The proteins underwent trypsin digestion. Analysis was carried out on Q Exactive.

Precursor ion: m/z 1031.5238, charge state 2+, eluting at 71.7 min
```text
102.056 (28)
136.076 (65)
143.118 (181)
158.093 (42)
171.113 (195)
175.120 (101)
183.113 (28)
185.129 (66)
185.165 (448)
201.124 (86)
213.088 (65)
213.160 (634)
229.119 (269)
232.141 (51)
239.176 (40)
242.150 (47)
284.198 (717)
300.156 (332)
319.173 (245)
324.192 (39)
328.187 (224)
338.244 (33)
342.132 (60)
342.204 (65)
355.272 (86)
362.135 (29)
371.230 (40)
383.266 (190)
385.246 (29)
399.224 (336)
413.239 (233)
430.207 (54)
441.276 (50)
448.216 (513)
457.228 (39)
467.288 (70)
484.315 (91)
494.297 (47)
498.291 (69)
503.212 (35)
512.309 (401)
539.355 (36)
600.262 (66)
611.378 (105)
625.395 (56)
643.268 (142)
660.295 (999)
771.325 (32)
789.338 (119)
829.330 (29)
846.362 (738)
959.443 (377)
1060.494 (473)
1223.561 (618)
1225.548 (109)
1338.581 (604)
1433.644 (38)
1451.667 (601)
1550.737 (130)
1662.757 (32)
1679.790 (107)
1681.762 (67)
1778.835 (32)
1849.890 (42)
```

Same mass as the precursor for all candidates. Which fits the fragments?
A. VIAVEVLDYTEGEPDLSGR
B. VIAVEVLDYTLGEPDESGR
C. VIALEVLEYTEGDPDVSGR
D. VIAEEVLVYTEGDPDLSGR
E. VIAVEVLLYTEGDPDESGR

B fits best.

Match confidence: very strong
Fragment matches: 175.120 = y1 | 232.141 = y2 | 319.173 = y3 | 448.216 = y4 | 660.295 = y6 | 789.338 = y7 | 846.362 = y8 | 959.443 = y9 | 1060.494 = y10 | 1223.561 = y11 | 1338.581 = y12 | 1451.667 = y13 | 1550.737 = y14 | 1679.790 = y15 | 1778.835 = y16 | 1849.890 = y17 | 213.160 = b2 | 284.198 = b3 | 383.266 = b4 | 512.309 = b5 | 611.378 = b6 | 158.093 = y1-NH3 | 430.207 = y4-H2O | 643.268 = y6-NH3 | 771.325 = y7-H2O | 829.330 = y8-NH3 | 1662.757 = y15-NH3 | 494.297 = b5-H2O | 185.165 = a2 | 355.272 = a4 | 484.315 = a5 | 143.118 = int(AV-CO) | 171.113 = int(AV) | 185.129 = int(IA) | 201.124 = int(VE-CO) | 213.088 = int(PD) | 229.119 = int(VE) | 300.156 = int(AVE) | 324.192 = int(EVL-H2O) | 328.187 = int(VEV) | 342.132 = int(EPD) | 342.204 = int(EVL) | 399.224 = int(AVEV) | 413.239 = int(IAVE) | 457.228 = int(EVLD) | 102.056 = imm. E | 136.076 = imm. Y